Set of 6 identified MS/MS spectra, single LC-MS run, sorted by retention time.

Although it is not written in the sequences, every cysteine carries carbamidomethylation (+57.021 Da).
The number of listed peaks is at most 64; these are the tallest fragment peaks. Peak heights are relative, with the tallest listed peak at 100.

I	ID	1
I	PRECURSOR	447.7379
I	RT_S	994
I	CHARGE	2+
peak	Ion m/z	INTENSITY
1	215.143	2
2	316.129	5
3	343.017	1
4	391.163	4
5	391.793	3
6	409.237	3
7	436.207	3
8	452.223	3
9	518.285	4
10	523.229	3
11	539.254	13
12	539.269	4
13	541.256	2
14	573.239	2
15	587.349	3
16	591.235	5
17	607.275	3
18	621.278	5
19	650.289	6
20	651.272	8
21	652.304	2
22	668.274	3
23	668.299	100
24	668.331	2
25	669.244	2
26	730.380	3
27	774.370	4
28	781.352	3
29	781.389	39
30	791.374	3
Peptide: ILESYNR
Conf.: confident
Labelled peaks:
- y(3)+, 452.223
- y(4)+, 539.254
- y(5)-H2O+, 650.289
- y(5)-NH3+, 651.272
- y(5)+, 668.299
- y(6)+, 781.389

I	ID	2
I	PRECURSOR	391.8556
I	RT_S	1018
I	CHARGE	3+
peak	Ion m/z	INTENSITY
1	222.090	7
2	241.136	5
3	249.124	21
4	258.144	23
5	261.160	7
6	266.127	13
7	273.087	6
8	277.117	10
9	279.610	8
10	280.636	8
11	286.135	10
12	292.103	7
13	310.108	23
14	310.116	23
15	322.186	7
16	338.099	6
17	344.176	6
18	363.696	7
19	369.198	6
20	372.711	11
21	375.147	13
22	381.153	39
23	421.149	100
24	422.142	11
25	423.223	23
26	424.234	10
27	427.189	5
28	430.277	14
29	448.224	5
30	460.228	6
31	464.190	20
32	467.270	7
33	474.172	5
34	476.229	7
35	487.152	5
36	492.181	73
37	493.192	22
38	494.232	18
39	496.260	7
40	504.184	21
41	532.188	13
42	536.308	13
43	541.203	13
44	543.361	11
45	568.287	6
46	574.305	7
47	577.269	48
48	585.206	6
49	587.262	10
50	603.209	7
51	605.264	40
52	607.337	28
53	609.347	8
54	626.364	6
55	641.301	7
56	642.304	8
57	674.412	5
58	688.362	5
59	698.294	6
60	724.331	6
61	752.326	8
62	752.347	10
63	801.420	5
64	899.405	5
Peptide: EQDGHAIFEK
Conf.: probable
Labelled peaks:
- y(2)-H2O+, 258.144
- y(6)-H2O++, 363.696
- y(6)++, 372.711
- y(3)+, 423.223
- y(4)+, 536.308
- y(5)+, 607.337
- y(7)+, 801.420

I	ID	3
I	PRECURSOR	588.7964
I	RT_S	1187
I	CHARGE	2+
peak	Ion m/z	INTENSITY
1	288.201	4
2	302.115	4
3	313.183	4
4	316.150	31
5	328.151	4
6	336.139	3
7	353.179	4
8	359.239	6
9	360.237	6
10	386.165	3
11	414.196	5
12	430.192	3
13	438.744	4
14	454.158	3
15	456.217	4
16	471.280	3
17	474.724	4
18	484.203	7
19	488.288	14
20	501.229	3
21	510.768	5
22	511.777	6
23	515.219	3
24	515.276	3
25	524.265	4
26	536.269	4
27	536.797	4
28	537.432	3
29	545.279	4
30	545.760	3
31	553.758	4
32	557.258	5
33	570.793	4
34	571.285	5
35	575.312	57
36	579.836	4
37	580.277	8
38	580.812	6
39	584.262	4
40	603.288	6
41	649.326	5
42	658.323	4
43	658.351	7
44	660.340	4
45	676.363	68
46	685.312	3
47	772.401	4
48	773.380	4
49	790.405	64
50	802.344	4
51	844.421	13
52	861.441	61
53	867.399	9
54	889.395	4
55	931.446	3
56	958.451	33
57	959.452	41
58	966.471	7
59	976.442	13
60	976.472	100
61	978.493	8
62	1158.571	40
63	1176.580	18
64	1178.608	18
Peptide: VTDGGDGTSVLR
Conf.: probable
Labelled peaks:
- y(2)+, 288.201
- b(3)+, 316.150
- b(5)+, 430.192
- prec-NH3++, 580.277
- y(9)-NH3+, 844.421
- y(9)+, 861.441
- b(10)+, 889.395
- y(10)-H2O+, 958.451
- y(10)-NH3+, 959.452
- y(10)+, 976.472
- prec+, 1176.580

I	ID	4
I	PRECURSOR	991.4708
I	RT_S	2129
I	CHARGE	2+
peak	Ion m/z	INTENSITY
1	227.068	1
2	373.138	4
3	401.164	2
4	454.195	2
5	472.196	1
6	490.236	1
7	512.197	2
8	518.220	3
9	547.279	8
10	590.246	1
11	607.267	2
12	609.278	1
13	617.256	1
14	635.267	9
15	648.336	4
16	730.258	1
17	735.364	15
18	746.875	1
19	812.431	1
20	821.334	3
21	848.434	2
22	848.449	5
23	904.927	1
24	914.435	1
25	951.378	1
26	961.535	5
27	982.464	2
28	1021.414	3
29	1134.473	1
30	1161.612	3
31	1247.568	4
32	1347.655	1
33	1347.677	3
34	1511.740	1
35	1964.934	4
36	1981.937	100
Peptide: VGEDAYGEEALISTGEVSR
Conf.: confident
Labelled peaks:
- internal GEDA, 373.138
- b(4)+, 401.164
- b(5)-H2O+, 454.195
- b(5)+, 472.196
- y(5)+, 547.279
- b(6)-H2O+, 617.256
- b(6)+, 635.267
- y(6)+, 648.336
- y(7)+, 735.364
- y(14)-H2O++, 746.875
- b(8)+, 821.334
- y(8)+, 848.449
- y(17)-NH3++, 904.927
- y(9)+, 961.535
- prec-H2O++, 982.464
- b(10)+, 1021.414
- y(11)+, 1161.612
- b(12)+, 1247.568
- y(13)+, 1347.677
- prec+, 1981.937

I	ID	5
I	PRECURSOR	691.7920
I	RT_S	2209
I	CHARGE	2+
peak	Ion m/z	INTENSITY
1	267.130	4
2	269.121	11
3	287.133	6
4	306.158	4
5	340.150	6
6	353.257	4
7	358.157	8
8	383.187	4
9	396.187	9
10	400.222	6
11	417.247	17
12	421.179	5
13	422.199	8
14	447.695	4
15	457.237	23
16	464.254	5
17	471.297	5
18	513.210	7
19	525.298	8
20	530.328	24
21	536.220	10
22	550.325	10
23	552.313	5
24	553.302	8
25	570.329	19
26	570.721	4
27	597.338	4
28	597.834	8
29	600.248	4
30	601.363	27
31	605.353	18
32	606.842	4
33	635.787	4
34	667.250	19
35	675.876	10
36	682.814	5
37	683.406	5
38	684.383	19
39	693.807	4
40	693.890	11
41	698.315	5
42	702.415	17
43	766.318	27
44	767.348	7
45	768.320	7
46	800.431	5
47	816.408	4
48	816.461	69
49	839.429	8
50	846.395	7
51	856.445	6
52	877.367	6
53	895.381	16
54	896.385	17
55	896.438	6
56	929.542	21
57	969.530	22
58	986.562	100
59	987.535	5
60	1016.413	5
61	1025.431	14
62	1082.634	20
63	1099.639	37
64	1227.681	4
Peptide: EEVMQVMDDMR
Conf.: probable
Labelled peaks:
- y(2)+, 306.158
- b(3)-H2O+, 340.150
- b(3)+, 358.157
- y(3)+, 421.179
- y(7)++, 447.695
- y(8)++, 513.210
- y(4)+, 536.220
- y(5)+, 667.250
- b(6)-H2O+, 698.315
- y(6)+, 766.318
- y(7)-NH3+, 877.367
- y(8)+, 1025.431

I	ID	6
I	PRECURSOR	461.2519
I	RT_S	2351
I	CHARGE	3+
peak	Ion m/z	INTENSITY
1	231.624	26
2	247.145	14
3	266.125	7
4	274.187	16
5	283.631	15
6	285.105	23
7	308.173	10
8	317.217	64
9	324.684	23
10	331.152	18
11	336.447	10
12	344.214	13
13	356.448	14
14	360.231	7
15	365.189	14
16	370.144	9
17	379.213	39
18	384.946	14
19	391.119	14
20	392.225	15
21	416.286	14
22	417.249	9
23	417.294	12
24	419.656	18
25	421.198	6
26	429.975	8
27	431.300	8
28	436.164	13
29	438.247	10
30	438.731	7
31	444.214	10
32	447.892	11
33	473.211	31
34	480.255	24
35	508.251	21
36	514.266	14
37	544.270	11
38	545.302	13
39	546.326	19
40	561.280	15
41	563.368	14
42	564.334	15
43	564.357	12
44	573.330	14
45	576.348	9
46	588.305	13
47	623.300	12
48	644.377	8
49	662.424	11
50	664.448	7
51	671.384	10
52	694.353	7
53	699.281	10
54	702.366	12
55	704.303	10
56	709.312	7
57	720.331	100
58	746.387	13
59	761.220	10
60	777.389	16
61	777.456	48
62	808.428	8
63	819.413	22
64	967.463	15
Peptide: AHGLEPDVFVLGK
Conf.: confident
Labelled peaks:
- b(3)+, 266.125
- internal HGL, 308.173
- y(3)+, 317.217
- internal FVL, 360.231
- b(4)+, 379.213
- y(4)+, 416.286
- internal FVLG, 417.249
- a(5)+, 480.255
- b(5)+, 508.251
- y(5)-NH3+, 546.326
- y(6)+, 662.424
- b(7)+, 720.331
- y(7)+, 777.456
- b(8)+, 819.413

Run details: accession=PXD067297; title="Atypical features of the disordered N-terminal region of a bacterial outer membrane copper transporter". Origin (species): Caulobacter vibrioides NA1000. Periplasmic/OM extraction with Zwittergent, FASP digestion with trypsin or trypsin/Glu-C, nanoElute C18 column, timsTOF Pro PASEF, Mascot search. The sample: strain: NA1000; medium: PYE. Proteolysis: trypsin. Spectrometer: timsTOF Pro.